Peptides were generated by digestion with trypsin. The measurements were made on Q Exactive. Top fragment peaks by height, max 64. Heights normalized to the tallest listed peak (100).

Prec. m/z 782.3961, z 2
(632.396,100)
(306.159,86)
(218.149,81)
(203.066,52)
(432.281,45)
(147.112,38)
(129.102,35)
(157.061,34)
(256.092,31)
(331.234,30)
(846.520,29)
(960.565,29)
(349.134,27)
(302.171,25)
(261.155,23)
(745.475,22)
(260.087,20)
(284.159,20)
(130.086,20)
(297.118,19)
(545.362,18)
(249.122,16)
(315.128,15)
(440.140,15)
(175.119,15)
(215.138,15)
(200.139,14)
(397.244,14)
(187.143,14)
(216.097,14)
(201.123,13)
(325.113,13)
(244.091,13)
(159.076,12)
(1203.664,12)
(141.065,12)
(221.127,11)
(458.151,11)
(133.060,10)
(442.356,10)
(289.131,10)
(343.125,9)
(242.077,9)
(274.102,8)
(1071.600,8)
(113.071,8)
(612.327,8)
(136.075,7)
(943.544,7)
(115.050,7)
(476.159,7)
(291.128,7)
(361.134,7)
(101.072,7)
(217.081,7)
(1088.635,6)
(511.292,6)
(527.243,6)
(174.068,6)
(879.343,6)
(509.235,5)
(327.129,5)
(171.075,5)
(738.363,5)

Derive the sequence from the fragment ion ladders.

The precursor has m/z 782.3961 and charge 2+, which gives a neutral mass of 1562.778 Da.

Beginning at water plus a proton (19.018), read the y ions from the C-terminus:
y1 147.112: +128.094 = K
y2 218.149: +71.037 = A
y3 331.234: +113.085 = L/I
y4 432.281: +101.047 = T
y5 545.362: +113.081 = L/I
y6 632.396: +87.034 = S
y7 745.475: +113.079 = L/I
y8 846.520: +101.045 = T
y9 960.565: +114.045 = N
y10 1088.635: +128.070 = Q
y11 1203.664: +115.029 = D
Going from the last y ion to the whole peptide (MH+): 360.12 = an unresolved gap

b series read N-terminus first; origin at a proton (1.007):
b2 203.066: +202.059 = possibly A + M, or D + S
b3 260.087: +57.021 = G
b4 361.134: +101.047 = T
b5 476.159: +115.025 = D

That gives <202.059>GTDQNTLSLTLAK; these steps do not settle the rest. Mass does not tell L from I, so L stands for either.

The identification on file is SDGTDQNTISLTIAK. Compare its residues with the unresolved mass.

The gap of 202.059 is SD, calculated 202.059.
Whole peptide: calculated 1562.779 Da, measured 1562.778.

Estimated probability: 0.99
What each peak is: 101.072 [immonium Q], 129.102 [y1-H2O], 130.086 [y1-NH3], 141.065 [internal-GT-H2O], 147.112 [y1], 159.076 [internal-GT], 187.143 [internal-TI-CO], 200.139 [y2-H2O], 201.123 [y2-NH3], 203.066 [b2], 215.138 [internal-TI], 216.097 [internal-NT], 217.081 [internal-TD], 218.149 [y2], 242.077 [b3-H2O], 244.091 [internal-DQ], 256.092 [internal-DGT-H2O], 260.087 [b3], 274.102 [internal-DGT], 284.159 [internal-TIS-H2O], 302.171 [internal-TIS], 331.234 [y3], 343.125 [b4-H2O], 361.134 [b4], 432.281 [y4], 458.151 [b5-H2O], 476.159 [b5], 545.362 [y5], 632.396 [y6], 745.475 [y7], 846.520 [y8], 943.544 [y9-NH3], 960.565 [y9], 1071.600 [y10-NH3], 1088.635 [y10], 1203.664 [y11]